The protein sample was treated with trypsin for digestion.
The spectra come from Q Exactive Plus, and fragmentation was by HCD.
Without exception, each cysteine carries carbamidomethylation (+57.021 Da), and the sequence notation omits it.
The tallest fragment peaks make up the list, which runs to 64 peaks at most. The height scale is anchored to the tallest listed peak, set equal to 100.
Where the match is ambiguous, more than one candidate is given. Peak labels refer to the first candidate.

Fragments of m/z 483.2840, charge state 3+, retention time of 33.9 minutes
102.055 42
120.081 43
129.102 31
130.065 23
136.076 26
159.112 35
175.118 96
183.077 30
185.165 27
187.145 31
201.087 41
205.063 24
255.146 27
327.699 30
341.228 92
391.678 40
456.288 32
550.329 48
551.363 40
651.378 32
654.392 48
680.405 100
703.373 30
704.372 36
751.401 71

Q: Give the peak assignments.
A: 175.118 is y1 +R, 456.288 is y4 +ALP, 654.392 is y6 +PT, 327.699 is y6++, 341.228 is b3 +RAL, 551.363 is b5 +PL, 680.405 is b6 +E, 255.146 is y2-NH3, 751.401 is y7-NH3, 102.055 is imm. E

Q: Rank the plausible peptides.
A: RALPLENPTALPR
Confidence in the match: very strong, 99%
Alternatives: none found

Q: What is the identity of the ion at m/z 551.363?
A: m/z 551.363 is labelled b5, which refers to the first 5 residues (RALPL), charge 1+.

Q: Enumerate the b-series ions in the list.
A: b3, b5 and b6.

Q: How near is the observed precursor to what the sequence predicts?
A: Expected m/z 483.2842; deviation -0.4 ppm.